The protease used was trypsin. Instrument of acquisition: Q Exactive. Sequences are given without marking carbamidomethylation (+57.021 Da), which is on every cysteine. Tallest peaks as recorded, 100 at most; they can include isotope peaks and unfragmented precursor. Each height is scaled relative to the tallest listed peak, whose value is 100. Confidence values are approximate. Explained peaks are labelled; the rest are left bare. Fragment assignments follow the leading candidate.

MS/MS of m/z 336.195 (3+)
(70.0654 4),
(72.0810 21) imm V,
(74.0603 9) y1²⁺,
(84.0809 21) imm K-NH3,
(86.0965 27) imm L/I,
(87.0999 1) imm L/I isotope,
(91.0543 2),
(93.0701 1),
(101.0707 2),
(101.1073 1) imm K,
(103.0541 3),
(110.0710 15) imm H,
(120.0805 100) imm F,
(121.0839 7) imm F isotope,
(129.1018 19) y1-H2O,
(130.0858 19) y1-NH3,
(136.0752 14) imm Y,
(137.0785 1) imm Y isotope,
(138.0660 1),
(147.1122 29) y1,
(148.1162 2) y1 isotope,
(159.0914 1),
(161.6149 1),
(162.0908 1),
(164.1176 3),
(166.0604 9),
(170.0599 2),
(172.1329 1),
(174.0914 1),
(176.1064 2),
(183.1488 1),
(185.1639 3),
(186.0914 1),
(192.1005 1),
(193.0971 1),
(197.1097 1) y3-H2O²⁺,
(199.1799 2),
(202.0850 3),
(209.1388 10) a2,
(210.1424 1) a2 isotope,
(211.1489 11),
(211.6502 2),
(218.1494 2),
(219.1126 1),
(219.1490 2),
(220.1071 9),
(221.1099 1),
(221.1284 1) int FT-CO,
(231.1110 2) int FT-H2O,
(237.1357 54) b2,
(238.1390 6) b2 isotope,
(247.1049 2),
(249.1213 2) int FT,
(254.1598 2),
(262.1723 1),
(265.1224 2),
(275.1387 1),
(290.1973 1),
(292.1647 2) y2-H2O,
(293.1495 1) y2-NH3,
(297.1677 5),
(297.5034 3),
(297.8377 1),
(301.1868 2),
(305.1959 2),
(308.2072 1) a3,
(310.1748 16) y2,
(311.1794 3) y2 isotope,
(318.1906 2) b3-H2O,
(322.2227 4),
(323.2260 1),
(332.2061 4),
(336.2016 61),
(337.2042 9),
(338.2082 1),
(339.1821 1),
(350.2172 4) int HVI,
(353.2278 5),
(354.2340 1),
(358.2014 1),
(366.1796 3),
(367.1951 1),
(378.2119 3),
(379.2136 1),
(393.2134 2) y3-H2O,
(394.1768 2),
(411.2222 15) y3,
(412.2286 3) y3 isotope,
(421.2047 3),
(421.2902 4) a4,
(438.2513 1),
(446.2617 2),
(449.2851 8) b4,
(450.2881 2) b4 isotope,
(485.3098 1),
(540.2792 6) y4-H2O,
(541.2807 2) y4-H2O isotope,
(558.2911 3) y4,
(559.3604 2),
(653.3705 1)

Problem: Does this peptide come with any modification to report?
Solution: No, none.

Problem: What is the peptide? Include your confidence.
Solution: VHVIFTYK [confident]

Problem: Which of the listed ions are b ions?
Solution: b2 and b4.

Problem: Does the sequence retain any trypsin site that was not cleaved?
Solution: Zero.

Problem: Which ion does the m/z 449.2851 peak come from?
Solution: The peak at m/z 449.2851 comes from b4, that is, the first 4 residues (VHVI), charge 1+.

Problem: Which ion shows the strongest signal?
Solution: m/z 120.0805, ion imm F, the immonium ion of phenylalanine.